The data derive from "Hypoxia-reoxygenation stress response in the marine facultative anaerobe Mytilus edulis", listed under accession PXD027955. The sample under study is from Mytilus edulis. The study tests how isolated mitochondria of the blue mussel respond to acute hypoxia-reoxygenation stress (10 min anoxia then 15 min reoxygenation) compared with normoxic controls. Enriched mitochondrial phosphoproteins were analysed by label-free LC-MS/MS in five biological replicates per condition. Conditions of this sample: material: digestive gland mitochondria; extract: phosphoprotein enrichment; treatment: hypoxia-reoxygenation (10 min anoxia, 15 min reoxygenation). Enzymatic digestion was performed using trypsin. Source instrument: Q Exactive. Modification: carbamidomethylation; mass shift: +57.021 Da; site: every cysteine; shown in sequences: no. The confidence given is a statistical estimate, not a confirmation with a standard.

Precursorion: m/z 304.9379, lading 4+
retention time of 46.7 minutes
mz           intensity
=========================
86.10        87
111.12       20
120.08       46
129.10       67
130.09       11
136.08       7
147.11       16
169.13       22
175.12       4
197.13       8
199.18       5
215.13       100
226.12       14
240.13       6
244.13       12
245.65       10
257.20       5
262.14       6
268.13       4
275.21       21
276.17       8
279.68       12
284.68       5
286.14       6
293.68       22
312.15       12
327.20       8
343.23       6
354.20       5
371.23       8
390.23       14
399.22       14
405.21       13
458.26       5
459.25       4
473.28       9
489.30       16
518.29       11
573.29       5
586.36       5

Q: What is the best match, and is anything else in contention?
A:
#1 FKELLPVDKK: secure

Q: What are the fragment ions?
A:
immonium L/I: 86.10
immonium F: 120.08
y1-H2O: 129.10
y1-NH3: 130.09
y1: 147.11
PV-CO internal: 169.13
PV internal: 197.13
DK internal: 244.13
y2-H2O: 257.20
y2: 275.21
b2: 276.17
y5-H2O 2+: 284.68
y5 2+: 293.68
PVD internal: 312.15
KEL internal: 371.23
y3: 390.23
b3: 405.21
y4: 489.30
b4: 518.29
y5: 586.36

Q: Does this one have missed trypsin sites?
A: Cleavage did not occur after K2 and K9; the total is 2.